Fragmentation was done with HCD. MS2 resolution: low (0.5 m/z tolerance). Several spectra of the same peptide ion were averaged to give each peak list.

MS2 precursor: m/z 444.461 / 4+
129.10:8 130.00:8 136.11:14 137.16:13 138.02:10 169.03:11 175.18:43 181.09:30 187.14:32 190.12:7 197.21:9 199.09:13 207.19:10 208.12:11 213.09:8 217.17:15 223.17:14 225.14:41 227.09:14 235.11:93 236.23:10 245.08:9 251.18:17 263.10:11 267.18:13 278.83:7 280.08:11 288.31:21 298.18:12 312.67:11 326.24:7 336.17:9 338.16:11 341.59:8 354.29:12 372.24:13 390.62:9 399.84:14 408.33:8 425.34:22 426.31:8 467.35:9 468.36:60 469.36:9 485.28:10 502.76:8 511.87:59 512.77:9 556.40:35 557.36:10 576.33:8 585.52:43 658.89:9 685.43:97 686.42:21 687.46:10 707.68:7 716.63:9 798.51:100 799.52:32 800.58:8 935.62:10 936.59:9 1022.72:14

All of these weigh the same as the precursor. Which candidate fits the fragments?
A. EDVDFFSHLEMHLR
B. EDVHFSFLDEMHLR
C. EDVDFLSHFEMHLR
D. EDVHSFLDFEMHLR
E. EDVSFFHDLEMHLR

Selected: A, EDVDFFSHLEMHLR. Matched b and y ion counts: 22 for A, 12 for B, 14 for C, 11 for D and 13 for E.

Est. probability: 99%
Fragment assignments: 798.51 y6; 685.43 y5; 468.36 y7++; 511.87 y8++; 175.18 y1; 585.52 y9++; 556.40 y4; 799.52 y6 isotope; 425.34 y3; 686.42 y5 isotope; 288.31 y2; 217.17 a2; 399.84 y6++; 227.09 b2-H2O; 1022.72 y8; 557.36 y4 isotope; 935.62 y7; 658.89 y10++; 245.08 b2; 716.63 y11++; 426.31 y3 isotope; 408.33 y3-NH3; 341.59 y8+++; 213.09 y3++; 326.24 b3-H2O; 278.83 y4++